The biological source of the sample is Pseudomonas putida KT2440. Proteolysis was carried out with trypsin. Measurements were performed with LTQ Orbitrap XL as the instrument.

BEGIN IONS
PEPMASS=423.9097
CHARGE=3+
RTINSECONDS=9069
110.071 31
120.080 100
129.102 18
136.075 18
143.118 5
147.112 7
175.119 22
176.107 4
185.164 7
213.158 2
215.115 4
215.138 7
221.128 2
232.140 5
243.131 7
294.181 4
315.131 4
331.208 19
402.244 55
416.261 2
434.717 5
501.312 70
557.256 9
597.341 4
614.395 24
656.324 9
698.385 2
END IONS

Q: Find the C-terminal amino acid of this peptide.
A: Arginine, symbol R.

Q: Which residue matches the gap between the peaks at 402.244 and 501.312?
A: The spacing comes out at 99.068. That corresponds to valine (V), residue mass 99.068.

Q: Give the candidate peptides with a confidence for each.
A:
1. LEADQVLVAVGR (99%)

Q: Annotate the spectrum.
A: 175.119 y1; 185.164 VL-CO internal; 213.158 VL internal; 215.115 y2-NH3; 215.138 a2; 232.140 y2; 243.131 b2; 315.131 ADQ internal; 331.208 y3; 402.244 y4; 501.312 y5; 557.256 b5; 614.395 y6; 656.324 b6

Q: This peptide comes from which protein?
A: Dihydrolipoyl dehydrogenase (lpdV, Q88EP9), residues 256 to 267.

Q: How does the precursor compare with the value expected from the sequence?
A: The expected m/z is 423.9102, making the error -1.2 ppm.

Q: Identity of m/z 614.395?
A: At m/z 614.395: y6, corresponding to the last 6 residues (LVAVGR), charge 1+.